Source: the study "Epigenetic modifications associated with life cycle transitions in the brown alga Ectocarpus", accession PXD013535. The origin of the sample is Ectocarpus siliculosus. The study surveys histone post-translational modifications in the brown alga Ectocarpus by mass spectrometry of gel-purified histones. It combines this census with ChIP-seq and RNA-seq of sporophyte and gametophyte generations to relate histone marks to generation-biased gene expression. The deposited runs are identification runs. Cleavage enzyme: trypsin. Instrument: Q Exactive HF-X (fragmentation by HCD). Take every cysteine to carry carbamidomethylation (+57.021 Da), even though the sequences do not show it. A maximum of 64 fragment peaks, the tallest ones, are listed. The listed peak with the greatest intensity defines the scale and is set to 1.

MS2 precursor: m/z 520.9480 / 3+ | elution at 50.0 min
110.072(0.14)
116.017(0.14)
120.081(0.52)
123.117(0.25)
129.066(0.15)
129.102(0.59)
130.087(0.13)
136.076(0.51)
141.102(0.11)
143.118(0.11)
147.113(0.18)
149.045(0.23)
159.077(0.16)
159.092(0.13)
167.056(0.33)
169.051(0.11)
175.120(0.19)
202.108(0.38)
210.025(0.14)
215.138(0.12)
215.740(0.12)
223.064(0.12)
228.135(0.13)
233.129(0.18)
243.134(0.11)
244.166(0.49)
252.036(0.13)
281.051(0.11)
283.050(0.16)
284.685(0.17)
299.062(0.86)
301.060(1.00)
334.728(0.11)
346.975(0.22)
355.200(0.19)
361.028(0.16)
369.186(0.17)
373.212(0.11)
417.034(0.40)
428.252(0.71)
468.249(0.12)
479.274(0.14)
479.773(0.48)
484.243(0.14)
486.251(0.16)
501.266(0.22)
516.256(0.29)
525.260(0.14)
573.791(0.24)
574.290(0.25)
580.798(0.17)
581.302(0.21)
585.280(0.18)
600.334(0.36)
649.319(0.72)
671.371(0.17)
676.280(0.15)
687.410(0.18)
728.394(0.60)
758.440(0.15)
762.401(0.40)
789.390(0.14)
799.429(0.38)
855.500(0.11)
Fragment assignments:
147.11 → y1
244.17 → y2
373.21 → y3
501.27 → y4
600.33 → y5
671.37 → y6
728.39 → y7
799.43 → y8
486.25 → b4
649.32 → b5
762.40 → b6
129.10 → y1-18
130.09 → y1-17
355.20 → y3-18
484.24 → y4-17
468.25 → b4-18
228.14 → internal GAV
136.08 → imm. Y
Candidate: KELDYLAGAVQEPK
Confidence in the match: 99%
Modified residues: none
Formula: C70H113N17O23
Theoretical neutral mass: 1559.8195 Da
Precursor mass error: +1.7 ppm
Matched intensity: 34%
Bonds covered: 10 of 13
Source protein: Phosphoglycerate kinase (Esi_0151_0005, D8LFP9)
Residues: 221-234
Measured neutral mass: 1559.822 Da